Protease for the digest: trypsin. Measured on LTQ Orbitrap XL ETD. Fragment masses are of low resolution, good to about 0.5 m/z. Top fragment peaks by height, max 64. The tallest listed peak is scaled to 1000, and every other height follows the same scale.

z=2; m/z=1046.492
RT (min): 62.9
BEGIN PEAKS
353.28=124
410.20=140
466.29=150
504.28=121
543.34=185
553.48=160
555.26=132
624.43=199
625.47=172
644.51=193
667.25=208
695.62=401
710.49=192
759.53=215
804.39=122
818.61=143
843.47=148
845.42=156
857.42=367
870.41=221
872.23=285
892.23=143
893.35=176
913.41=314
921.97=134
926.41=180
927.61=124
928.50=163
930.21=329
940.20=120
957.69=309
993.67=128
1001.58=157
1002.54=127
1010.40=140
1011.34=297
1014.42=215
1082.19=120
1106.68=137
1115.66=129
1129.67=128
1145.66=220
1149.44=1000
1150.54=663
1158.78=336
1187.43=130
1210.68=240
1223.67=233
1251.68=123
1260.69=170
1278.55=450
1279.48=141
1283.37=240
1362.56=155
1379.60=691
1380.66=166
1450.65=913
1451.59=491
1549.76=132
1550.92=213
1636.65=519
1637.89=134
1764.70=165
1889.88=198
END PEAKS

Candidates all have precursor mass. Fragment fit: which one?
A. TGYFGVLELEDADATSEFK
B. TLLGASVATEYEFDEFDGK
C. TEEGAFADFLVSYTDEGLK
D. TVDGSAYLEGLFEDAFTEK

Answer: B, TLLGASVATEYEFDEFDGK.

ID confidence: high
Peaks accounted for: {"y4": 466.29, "y7": 857.42, "y9": 1149.44, "y10": 1278.55, "y11": 1379.60, "y12": 1450.65, "y13": 1549.76, "y14": 1636.65, "y16": 1764.70, "b6": 543.34, "b11": 1106.68, "y11-NH3": 1362.56, "y15-H2O^2": 845.42, "b7-H2O": 624.43, "y9+i": 1150.54, "y10+i": 1279.48, "y11+i": 1380.66, "y12+i": 1451.59}